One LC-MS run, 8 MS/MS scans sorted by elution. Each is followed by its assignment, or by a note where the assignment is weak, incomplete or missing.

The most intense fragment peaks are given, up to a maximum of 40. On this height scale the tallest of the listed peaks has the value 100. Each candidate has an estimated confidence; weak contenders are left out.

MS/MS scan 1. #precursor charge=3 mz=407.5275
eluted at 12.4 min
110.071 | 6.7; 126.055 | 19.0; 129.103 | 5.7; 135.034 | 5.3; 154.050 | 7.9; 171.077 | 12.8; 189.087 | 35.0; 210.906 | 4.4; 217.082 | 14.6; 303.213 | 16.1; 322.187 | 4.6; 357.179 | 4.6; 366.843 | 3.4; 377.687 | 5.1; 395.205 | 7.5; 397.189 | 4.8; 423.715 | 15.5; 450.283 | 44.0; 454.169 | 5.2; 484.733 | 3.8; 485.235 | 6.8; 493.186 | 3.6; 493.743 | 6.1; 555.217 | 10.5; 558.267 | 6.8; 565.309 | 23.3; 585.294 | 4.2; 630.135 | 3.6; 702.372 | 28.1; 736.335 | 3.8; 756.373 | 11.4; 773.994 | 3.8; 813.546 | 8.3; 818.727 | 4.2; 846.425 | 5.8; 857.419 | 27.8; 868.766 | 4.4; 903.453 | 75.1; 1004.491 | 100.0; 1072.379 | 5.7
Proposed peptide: SETGGSHDKRF
Certainty: near certain
Annotated peaks: 110.071 imm. H, 189.087 a2, 217.082 b2, 322.187 y2, 395.205 y6^2, 423.715 y7^2, 450.283 y3, 493.743 y9-18^2, 558.267 y10-18^2, 565.309 y4, 702.372 y5, 846.425 y7, 903.453 y8, 1004.491 y9

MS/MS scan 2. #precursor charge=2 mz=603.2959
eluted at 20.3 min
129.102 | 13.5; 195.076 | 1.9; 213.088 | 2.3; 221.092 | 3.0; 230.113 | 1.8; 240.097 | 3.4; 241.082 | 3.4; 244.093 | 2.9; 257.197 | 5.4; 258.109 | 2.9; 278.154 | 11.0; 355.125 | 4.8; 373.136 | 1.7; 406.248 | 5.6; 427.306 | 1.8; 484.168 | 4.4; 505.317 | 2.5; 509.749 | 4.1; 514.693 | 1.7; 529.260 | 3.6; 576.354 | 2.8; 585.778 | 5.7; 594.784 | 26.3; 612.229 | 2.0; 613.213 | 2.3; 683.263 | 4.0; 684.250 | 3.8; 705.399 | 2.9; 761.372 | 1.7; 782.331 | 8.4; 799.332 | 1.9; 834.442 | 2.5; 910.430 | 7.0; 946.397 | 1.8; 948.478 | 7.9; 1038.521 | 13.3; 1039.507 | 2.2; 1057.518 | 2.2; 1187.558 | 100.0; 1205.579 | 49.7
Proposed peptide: QENEEAVKKM
Certainty: near certain
Annotated peaks: 230.113 a2, 240.097 b2-18, 241.082 b2-17, 258.109 b2, 278.154 y2, 355.125 b3-17, 373.136 int(ENE), 406.248 y3, 427.306 int(AVKK), 484.168 b4-17, 505.317 y4, 576.354 y5, 594.784 p-17^2, 612.229 b5-18, 613.213 b5-17, 683.263 b6-18, 684.250 b6-17, 705.399 y6, 782.331 b7-18, 834.442 y7, 910.430 b8-18, 948.478 y8, 1038.521 b9-18, 1039.507 b9-17, 1205.579 p

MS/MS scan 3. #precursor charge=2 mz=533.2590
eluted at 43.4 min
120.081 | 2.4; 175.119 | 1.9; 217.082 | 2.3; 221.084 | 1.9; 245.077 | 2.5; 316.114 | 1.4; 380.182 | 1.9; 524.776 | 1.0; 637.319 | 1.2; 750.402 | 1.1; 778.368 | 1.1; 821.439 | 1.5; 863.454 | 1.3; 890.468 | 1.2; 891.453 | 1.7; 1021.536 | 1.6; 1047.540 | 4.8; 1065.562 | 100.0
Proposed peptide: DEAIEKPTY
Certainty: very likely
Annotated peaks: 217.082 a2, 245.077 b2, 316.114 b3, 380.182 y3, 637.319 y5, 750.402 y6, 821.439 y7

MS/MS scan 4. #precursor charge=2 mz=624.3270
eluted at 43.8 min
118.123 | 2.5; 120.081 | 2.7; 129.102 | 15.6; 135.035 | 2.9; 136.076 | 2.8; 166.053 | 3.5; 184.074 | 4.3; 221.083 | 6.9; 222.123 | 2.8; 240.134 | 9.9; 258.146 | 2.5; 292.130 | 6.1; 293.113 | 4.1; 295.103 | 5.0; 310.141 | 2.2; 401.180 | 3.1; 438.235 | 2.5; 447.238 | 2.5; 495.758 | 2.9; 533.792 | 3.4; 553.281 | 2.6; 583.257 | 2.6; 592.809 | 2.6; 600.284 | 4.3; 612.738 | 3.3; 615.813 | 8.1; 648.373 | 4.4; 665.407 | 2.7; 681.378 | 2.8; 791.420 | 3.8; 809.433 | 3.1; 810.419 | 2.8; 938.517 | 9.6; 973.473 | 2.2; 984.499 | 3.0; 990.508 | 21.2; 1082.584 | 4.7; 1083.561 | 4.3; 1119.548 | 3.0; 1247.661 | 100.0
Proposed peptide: KEPMNPIKQY
Certainty: near certain
Annotated peaks: 136.076 imm. Y, 240.134 b2-18, 258.146 b2, 292.130 b5-17^2, 293.113 y2-17, 310.141 y2, 438.235 y3, 447.238 y7^2, 495.758 y8^2, 533.792 b9^2, 553.281 int(PMNPI), 583.257 b5-17, 600.284 b5, 615.813 p-17^2, 648.373 y5, 681.378 int(PMNPIK), 810.419 b7, 938.517 b8, 990.508 y8, 1119.548 y9

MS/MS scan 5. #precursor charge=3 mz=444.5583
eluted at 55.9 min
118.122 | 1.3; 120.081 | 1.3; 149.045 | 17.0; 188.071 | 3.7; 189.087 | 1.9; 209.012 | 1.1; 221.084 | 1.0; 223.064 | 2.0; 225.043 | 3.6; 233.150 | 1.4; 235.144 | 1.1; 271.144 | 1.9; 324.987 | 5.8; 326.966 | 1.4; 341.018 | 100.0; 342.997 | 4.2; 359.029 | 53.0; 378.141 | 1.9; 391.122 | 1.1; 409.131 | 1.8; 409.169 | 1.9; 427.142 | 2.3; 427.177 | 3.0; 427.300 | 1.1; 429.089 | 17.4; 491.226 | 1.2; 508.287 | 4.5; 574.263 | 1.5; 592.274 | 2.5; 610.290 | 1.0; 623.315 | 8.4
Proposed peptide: EEHLTVDARVY
Certainty: very likely
Annotated peaks: 378.141 b3-18, 491.226 b4-18, 508.287 y4, 592.274 b5-18, 610.290 b5, 623.315 y5

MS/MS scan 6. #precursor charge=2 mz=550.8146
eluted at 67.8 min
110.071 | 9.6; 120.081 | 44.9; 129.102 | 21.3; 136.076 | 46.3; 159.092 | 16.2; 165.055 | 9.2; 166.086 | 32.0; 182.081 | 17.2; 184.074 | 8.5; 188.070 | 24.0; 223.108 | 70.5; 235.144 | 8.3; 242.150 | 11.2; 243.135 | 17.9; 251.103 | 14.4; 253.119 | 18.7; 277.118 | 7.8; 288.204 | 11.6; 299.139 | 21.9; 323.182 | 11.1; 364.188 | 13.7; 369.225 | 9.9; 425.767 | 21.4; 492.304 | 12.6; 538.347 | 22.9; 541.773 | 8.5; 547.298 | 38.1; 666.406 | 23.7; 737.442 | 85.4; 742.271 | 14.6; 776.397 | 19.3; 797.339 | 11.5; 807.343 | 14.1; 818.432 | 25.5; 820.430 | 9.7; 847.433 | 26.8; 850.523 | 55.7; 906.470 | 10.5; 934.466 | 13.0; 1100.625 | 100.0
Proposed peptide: SYLAQHIRI
Certainty: toss-up
Next best: SYLAQHLRI (toss-up)
The sequence fits with Ile and with Leu.
Annotated peaks for the leading candidate: 110.071 imm. H, 136.076 imm. Y, 223.108 a2, 251.103 b2, 288.204 y2, 364.188 b3, 369.225 y6^2, 425.767 y7^2, 538.347 y4, 666.406 y5, 737.442 y6, 850.523 y7, 1100.625 p

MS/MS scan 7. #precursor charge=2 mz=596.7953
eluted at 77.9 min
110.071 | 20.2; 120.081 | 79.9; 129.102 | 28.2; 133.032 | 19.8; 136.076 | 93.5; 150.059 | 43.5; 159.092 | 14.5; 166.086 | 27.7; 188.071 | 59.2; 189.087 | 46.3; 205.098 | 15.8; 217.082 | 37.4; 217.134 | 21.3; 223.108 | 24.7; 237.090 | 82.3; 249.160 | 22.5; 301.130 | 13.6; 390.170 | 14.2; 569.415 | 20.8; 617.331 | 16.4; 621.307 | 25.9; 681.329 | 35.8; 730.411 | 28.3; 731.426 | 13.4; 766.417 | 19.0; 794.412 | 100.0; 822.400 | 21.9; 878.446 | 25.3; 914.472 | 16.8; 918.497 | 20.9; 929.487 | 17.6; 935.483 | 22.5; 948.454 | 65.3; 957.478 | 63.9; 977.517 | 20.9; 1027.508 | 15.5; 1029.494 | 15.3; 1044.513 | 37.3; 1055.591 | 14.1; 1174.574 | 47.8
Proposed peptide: QEIEELERF
Certainty: very likely
Annotated peaks: 120.081 imm. F, 166.086 y1, 822.400 y6, 935.483 y7, 1027.508 b8
Probable second peptide in the scan: KYLEM(+15.99)IYSM, charge 2, m/z 597.28; its peaks: 150.059 y1, 237.090 y2, 681.329 b5, 794.412 b6, 957.478 b7, 1044.513 b8

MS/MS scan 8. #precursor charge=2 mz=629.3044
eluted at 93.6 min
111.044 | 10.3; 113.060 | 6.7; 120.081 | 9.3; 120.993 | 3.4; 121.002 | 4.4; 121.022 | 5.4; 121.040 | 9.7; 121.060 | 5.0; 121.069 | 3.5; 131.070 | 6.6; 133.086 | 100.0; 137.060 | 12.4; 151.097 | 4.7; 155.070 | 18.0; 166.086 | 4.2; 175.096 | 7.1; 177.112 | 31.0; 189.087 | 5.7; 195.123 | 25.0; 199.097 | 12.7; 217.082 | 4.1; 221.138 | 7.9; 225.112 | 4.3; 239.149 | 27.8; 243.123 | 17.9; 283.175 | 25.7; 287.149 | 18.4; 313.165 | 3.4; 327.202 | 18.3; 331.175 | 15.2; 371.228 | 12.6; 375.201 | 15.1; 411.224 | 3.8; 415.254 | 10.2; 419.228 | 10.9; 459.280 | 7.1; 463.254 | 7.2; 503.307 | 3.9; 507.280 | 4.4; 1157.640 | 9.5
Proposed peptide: SEFSDVDKLAF
Certainty: toss-up
Annotated peaks: 120.081 imm. F, 166.086 y1, 189.087 a2, 217.082 b2

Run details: The specimen is from Homo sapiens. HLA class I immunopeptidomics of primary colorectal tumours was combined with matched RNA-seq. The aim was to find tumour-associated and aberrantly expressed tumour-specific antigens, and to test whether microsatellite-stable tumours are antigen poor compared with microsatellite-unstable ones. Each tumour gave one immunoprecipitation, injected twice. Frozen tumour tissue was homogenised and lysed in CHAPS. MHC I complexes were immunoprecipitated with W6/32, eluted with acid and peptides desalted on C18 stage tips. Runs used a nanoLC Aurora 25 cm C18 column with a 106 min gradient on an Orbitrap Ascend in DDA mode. Experimental condition: material: primary tumor tissue (sigmoid colon); clinical group: colon adenocarcinoma; extract: HLA class I peptides (W6/32 immunoprecipitation). The samples were not digested with a protease. Instrument | Orbitrap Ascend.